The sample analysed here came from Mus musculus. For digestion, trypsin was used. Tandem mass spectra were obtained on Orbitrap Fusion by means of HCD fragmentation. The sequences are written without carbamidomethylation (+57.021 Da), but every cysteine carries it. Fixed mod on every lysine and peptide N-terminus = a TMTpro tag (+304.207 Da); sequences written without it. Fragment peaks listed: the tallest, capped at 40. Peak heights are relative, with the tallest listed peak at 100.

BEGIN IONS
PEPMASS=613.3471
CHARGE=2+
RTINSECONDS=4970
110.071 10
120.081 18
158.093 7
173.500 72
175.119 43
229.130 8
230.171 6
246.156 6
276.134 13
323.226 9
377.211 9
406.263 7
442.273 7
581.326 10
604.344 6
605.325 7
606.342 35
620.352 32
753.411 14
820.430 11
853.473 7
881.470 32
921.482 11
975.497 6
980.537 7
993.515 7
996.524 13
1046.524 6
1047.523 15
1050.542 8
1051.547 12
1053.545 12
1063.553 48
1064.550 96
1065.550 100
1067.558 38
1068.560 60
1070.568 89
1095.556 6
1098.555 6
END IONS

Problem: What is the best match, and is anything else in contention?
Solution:
- TAEFQVAR (prob. 0.99)

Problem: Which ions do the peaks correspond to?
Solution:
immonium F	120.081
y1-NH3	158.093
y1	175.119
y2-NH3	229.130
y2	246.156
b1	406.263
prec-H2O++	604.344
b3	606.342
y5	620.352
b4	753.411
y7	820.430
a5	853.473
b5	881.470
b6	980.537

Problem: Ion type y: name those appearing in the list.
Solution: y1, y2, y5 and y7.

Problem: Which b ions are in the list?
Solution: b1, b3, b4, b5 and b6.

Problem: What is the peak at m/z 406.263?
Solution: Peak at m/z 406.263, assigned b1: the first residue (T), charge 1+.

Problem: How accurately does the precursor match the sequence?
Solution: We calculate m/z 613.3466, so the error is +0.8 ppm.